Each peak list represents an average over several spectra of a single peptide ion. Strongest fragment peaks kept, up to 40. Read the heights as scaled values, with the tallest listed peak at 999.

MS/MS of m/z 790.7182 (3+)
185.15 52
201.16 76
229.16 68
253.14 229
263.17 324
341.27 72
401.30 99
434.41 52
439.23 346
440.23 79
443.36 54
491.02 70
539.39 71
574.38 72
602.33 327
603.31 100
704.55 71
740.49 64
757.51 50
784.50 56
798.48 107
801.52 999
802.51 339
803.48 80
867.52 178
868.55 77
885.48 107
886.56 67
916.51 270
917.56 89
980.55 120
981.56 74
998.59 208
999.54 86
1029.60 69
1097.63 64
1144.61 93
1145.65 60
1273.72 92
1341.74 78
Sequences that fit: {"DHWYPVSLVEDLDPSRPTPF": "99%"}
Molecular formula: C110H156N26O33; Share of listed intensity explained: 86%; Backbone bonds with an ion: 13 of 19; Order taken from the database: D1-H2, P5-V6, S15-T18, P19-F20
Fragment assignments:
b2 253.14
y2 263.17
y7++ 401.30
b3 439.23
b3 isotope 440.23
a4 574.38
b4 602.33
b4 isotope 603.31
y6 704.55
y7-NH3 784.50
b6 798.48
y7 801.52
y7 isotope 802.51
b7-H2O 867.52
b7 885.48
b7 isotope 886.56
y8 916.51
y8 isotope 917.56
b8-H2O 980.55
b8-H2O isotope 981.56
b8 998.59
b8 isotope 999.54
y9 1029.60
b9 1097.63
y10 1144.61
y10 isotope 1145.65
y11 1273.72
b11 1341.74

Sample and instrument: The biological source of the sample is Zea mays. For these spectra the fragmentation method was HCD. Low-resolution MS/MS; allow 0.5 m/z on fragment masses.